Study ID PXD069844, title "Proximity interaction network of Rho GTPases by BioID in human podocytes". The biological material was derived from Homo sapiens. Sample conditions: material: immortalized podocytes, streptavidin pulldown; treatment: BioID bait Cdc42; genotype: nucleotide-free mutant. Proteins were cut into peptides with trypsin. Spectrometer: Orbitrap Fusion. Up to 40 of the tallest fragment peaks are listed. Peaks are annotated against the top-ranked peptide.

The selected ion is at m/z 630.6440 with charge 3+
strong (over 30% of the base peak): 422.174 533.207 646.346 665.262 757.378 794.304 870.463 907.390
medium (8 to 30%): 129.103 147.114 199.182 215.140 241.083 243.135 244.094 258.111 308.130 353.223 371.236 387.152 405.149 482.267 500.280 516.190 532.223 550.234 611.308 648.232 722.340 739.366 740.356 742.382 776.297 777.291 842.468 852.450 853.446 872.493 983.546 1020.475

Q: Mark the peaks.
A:
147.11  y1
308.13  y2
422.17  y3
550.23  y4
665.26  y5
794.30  y6
907.39  y7
1020.48  y8
371.24  b3
500.28  b4
757.38  b6
870.46  b7
983.55  b8
129.10  y1-H2O
405.15  y3-NH3
532.22  y4-H2O
533.21  y4-NH3
648.23  y5-NH3
776.30  y6-H2O
353.22  b3-H2O
482.27  b4-H2O
611.31  b5-H2O
739.37  b6-H2O
740.36  b6-NH3
852.45  b7-H2O
842.47  a7
215.14  internal LE-CO
243.14  internal LE
244.09  internal DQ
258.11  internal EQ
387.15  internal EEQ
853.45  b7-H2O iso1

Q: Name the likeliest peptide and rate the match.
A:
1. KLEEEQIILEDQNC[Carboxymethyl]K | secure, 99%

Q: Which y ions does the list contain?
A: y1, y2, y3, y4, y5, y6, y7 and y8.